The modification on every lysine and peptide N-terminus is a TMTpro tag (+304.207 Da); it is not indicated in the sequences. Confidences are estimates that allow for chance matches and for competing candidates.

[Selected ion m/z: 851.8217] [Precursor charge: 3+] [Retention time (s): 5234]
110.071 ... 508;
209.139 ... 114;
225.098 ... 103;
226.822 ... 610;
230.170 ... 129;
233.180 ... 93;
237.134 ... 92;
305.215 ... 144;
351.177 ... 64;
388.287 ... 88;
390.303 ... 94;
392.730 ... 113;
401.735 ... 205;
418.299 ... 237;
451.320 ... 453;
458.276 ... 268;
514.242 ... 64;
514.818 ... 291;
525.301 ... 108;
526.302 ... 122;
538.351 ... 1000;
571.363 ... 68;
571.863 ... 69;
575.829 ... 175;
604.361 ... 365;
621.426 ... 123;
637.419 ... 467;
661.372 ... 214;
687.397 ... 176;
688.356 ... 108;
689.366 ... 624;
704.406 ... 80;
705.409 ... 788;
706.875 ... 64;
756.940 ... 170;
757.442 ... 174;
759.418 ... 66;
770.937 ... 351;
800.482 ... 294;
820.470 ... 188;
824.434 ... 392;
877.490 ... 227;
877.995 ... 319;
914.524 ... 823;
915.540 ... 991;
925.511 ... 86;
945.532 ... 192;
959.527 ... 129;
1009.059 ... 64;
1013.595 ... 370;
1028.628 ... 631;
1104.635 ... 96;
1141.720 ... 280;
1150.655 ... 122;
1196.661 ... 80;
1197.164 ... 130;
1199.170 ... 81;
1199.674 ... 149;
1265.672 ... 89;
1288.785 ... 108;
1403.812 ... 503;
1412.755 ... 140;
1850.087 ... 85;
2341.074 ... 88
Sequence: LGETPILIFDHVNYVSK
Confidence: 99%
Modified residues: only the fixed ones | Chemical formula: C107[13C]14H191N23[15N]4O32 | Error: -2.6 ppm | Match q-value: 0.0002 | Protein: Uncharacterized conserved (Bd1075, Q6MNZ7) | Location: 176-192 | Precursor neutral mass: 2552.443 Da | Order not fixed by the main ion series: G2-E3, P5-I6
Annotated peaks:
- Imm-H, 110.071
- int. HV-CO, 209.139
- int. HV, 237.134
- tag ion, 305.215
- int. HVN, 351.177
- a1+, 390.303
- b1+, 418.299
- y1+, 451.320
- int. HVNY, 514.242
- y2+, 538.351
- y7++, 575.829
- b3+, 604.361
- y3+, 637.419
- b4-H2O+, 687.397
- b4+, 705.409
- y9++, 706.875
- b11++, 770.937
- y4+, 800.482
- b12++, 820.470
- b13++, 877.490
- b13++ 13C, 877.995
- y5+, 914.524
- b6+, 915.540
- y6+, 1013.595
- b7+, 1028.628
- b8+, 1141.720
- y7+, 1150.655
- y8+, 1265.672
- b9+, 1288.785
- b10+, 1403.812
- y9+, 1412.755

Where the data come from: The sample analysed here came from Bdellovibrio bacteriovorus HD100. Recorded for this sample: strain: HD100 and K-12 MG1655; material: cell pellet; genotype: wild type; medium: Ca/HEPES buffer. Cleaved with trypsin. MS instrument: Orbitrap Fusion Lumos.